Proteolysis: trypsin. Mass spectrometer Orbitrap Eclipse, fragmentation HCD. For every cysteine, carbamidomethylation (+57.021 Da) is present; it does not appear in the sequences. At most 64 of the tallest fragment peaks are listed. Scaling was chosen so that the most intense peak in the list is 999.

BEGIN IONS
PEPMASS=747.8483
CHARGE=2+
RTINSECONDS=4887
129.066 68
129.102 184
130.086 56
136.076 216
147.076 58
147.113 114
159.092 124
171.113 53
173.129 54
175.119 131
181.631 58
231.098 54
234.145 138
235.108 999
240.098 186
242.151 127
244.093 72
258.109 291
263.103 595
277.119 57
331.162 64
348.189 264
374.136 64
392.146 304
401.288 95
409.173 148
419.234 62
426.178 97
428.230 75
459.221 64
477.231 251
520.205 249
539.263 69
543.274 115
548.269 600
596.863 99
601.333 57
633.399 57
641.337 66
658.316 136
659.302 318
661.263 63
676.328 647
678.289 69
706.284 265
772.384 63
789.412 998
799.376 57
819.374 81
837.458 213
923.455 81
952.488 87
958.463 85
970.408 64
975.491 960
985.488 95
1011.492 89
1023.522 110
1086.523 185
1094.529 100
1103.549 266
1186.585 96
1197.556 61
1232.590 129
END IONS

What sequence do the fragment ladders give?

The precursor sits at m/z 747.8483 with charge 2+, so the neutral mass is 1493.682 Da.

y series, reading in from the C-terminus, initial value water plus a proton (19.018):
y1 147.113: +128.095 = K
y2 234.145: +87.032 = S
y3 348.189: +114.044 = N
y4 477.231: +129.042 = E
y5 548.269: +71.038 = A
y6 676.328: +128.059 = Q
y7 789.412: +113.084 = L/I
y8 975.491: +186.079 = W
y9 1103.549: +128.058 = Q
y10 1232.590: +129.041 = E
From the last y ion to the whole peptide (MH+): 262.10 = a gap, perhaps D + F, or M + M

b series read N-terminus first; origin at a proton (1.007):
b2 263.103: +262.096 = a gap, perhaps D + F, or M + M
b3 392.146: +129.043 = E
b4 520.205: +128.059 = Q
b5 706.284: +186.079 = W
b6 819.374: +113.090 = L/I

Reading, N- to C-terminus: (262.096 Da)EQWLQAENSK (unresolved stretches are given as masses). Leu and Ile weigh the same, so both are written L.

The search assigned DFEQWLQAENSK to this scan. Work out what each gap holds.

262.096 Da is DF, whose residues add up to 262.095.
The whole peptide comes to 1493.679 Da, against 1493.682 measured.

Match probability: 99%
Fragment assignments: 235.108 is a2+, 789.412 is y7+, 975.491 is y8+, 676.328 is y6+, 548.269 is y5+, 263.103 is b2+, 659.302 is y6-NH3+, 392.146 is b3+, 258.109 is int(EQ), 1103.549 is y9+, 706.284 is b5+, 348.189 is y3+, 477.231 is y4+, 520.205 is b4+, 240.098 is int(EQ-H2O), 1086.523 is y9-NH3+, 129.102 is y1-H2O+, 234.145 is y2+, 658.316 is y6-H2O+, 1232.590 is y10+, 242.151 is int(LQ), 159.092 is immonium W, 543.274 is y9-H2O++, 147.113 is y1+, 958.463 is y8-NH3+, 819.374 is b6+, 428.230 is int(QWL), 244.093 is int(EN), 678.289 is a5+, 459.221 is y4-H2O+, 331.162 is y3-NH3+, 374.136 is b3-H2O+, 772.384 is y7-NH3+, 277.119 is int(FE), 130.086 is y1-NH3+